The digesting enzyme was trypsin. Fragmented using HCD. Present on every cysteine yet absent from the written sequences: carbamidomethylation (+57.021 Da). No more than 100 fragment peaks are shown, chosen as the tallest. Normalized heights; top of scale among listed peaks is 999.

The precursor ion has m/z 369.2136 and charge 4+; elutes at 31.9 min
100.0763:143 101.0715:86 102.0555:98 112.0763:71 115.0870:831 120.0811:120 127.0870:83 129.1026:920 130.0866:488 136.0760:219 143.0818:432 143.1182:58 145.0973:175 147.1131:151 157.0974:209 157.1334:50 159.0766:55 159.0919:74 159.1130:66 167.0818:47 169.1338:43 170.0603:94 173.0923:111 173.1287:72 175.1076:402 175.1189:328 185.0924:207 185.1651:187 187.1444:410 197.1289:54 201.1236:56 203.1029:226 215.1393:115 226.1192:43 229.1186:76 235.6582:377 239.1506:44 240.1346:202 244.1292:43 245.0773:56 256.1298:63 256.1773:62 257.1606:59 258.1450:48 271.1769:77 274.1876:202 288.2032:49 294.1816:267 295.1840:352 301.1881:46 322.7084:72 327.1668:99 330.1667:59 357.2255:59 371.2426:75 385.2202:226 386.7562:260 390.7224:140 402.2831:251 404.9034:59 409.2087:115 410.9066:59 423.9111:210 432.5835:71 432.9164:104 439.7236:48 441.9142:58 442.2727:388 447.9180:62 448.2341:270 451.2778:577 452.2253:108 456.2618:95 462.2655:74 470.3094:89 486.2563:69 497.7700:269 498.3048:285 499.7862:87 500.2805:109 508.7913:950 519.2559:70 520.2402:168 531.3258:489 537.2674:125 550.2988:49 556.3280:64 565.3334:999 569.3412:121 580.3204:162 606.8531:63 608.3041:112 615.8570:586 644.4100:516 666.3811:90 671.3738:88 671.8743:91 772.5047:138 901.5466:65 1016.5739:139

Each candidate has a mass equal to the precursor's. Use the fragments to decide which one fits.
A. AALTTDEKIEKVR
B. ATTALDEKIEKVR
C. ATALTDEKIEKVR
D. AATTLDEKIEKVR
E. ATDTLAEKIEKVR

The answer is D.

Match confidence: 0.99
Annotation:
m/z 565.3334: y9 2+
m/z 508.7913: y8 2+
m/z 115.0870: a2
m/z 615.8570: y10 2+
m/z 451.2778: y7 2+
m/z 644.4100: y5
m/z 531.3258: y4
m/z 143.0818: b2
m/z 187.1444: internal TL-CO
m/z 175.1076: internal TT-CO
m/z 442.2727: y7-H2O 2+
m/z 175.1189: y1
m/z 386.7562: y6 2+
m/z 402.2831: y3
m/z 203.1029: internal TT
m/z 185.0924: internal TT-H2O
m/z 274.1876: y2
m/z 240.1346: internal EK-H2O
m/z 145.0973: internal AT-CO
m/z 1016.5739: y8
m/z 772.5047: y6
m/z 215.1393: internal TL
m/z 173.0923: internal AT
m/z 500.2805: y8-NH3 2+
m/z 327.1668: b4-H2O
m/z 102.0555: E immonium
m/z 666.3811: y11 2+
m/z 499.7862: y8-H2O 2+
m/z 229.1186: internal LD
m/z 322.7084: y5 2+
m/z 486.2563: internal LDEK
m/z 901.5466: y7
m/z 556.3280: y9-H2O 2+
m/z 606.8531: y10-H2O 2+
m/z 256.1773: y2-H2O
m/z 330.1667: internal TLD
m/z 410.9066: y10 3+
m/z 257.1606: y2-NH3
m/z 201.1236: internal LD-CO
m/z 245.0773: internal DE
m/z 197.1289: internal TL-H2O
m/z 258.1450: internal EK
m/z 301.1881: y7 3+
m/z 244.1292: b3
m/z 226.1192: b3-H2O